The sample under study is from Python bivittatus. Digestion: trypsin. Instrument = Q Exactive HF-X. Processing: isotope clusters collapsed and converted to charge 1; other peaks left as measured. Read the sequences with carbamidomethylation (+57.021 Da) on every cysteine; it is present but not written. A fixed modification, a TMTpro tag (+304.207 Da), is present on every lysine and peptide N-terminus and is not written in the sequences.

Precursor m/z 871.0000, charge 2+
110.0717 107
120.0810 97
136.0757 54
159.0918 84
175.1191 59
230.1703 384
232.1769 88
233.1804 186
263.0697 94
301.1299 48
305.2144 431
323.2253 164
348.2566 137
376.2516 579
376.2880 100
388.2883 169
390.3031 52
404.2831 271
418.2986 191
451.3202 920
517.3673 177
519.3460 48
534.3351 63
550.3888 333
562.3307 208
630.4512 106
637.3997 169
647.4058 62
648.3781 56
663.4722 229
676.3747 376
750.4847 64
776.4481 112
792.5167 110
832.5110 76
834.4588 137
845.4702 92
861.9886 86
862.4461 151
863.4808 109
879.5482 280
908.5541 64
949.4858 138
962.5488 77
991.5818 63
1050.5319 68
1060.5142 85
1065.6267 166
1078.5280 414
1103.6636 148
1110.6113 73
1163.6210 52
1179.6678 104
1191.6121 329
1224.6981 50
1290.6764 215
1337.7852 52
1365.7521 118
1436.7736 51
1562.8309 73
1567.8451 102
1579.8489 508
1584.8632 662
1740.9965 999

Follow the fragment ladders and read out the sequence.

Taking the precursor at m/z 871.0000 with its charge of 2+, we get a neutral mass of 1739.985 Da.

Reading from the C-terminal end, the y series starts at water plus a proton (19.018):
y1 451.3202: +432.3024 = K(+304.21)
y2 550.3888: +99.0686 = V
y3 663.4722: +113.0834 = L/I
y4 792.5167: +129.0445 = E
y5 879.5482: +87.0315 = S
y6 1065.6267: +186.0785 = W
y7 1179.6678: +114.0411 = N
y8 1365.7521: +186.0843 = W
Mass difference, last y ion to MH+: 375.24 = A with the terminal +304.21

b series, read from the N-terminus, starting from a proton (1.007):
b1 376.2516: +375.2443 = A with the terminal +304.21
b2 562.3307: +186.0791 = W
b3 676.3747: +114.0440 = N
b4 862.4461: +186.0714 = W
b5 949.4858: +87.0397 = S
b6 1078.5280: +129.0422 = E
b7 1191.6121: +113.0841 = L/I
b8 1290.6764: +99.0643 = V
Step from the final b ion to the whole peptide (MH+ - H2O): 432.31 = K(+304.21)

The peptide assignment is AWNWSEIVK, for which the calculated mass is 1739.986 Da. The ladders do not distinguish L from I.

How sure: secure
Fragment matches:
mz,ion
159.0918,imm. W
301.1299,int. WN
305.2144,intact tag
348.2566,a1
376.2516,b1
451.3202,y1
534.3351,a2
550.3888,y2
562.3307,b2
648.3781,a3
663.4722,y3
676.3747,b3
792.5167,y4
834.4588,a4
861.9886,prec-H2O 2+
862.4461,b4
879.5482,y5
949.4858,b5
1050.5319,a6
1060.5142,b6-H2O
1065.6267,y6
1078.5280,b6
1163.6210,a7
1179.6678,y7
1191.6121,b7
1290.6764,b8
1365.7521,y8
1740.9965,prec